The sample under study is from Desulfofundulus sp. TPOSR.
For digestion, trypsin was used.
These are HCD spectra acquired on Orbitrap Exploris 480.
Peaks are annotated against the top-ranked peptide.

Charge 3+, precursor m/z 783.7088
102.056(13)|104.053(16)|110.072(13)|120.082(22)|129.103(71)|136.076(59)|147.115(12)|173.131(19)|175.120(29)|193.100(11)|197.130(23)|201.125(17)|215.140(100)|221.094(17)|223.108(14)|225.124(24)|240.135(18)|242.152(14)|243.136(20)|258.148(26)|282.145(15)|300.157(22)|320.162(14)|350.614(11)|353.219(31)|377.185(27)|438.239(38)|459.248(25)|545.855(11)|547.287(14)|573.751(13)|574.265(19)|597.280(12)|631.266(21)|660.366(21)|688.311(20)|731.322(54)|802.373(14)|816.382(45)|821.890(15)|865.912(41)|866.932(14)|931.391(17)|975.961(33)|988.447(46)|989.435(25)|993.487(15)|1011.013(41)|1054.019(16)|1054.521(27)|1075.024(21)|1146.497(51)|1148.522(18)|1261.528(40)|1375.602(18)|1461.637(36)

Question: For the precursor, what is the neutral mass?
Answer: Subtract 1.00728 from the m/z and multiply the result by 3: 2348.105 Da.

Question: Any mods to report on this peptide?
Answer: No.

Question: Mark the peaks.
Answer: {"y1": 175.120, "y3": 459.248, "y4": 574.265, "y5": 688.311, "y6": 802.373, "y7": 931.391, "y10": 1146.497, "y10++": 573.751, "y11": 1261.528, "y11++": 631.266, "y13": 1461.637, "y13++": 731.322, "y15++": 816.382, "y16++": 865.912, "y18++": 975.961, "b2": 243.136, "b3": 300.157, "b2-H2O": 225.124, "b3-H2O": 282.145, "b5-H2O": 438.239, "a1": 102.056, "a2": 215.140, "int. IS-CO": 173.131, "int. GY-CO": 193.100, "int. IS": 201.125, "int. GY": 221.094, "int. GIS-H2O": 240.135, "int. GIS": 258.148, "int. VGY": 320.162, "int. GVGY": 377.185, "imm. H": 110.072, "imm. F": 120.082, "imm. Y": 136.076}

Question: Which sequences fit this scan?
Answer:
1. EIGVGYVGISLDGTGENNDHFR 0.99

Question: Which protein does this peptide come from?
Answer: Mycofactocin maturase MftC (SAMN02745219_03069, A0A1M6L758, Desulfofundulus thermosubterraneus), residues 133 to 154.

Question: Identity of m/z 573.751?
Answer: That's y10++ at m/z 573.751, in other words the last 10 residues (GTGENNDHFR), charge 2+.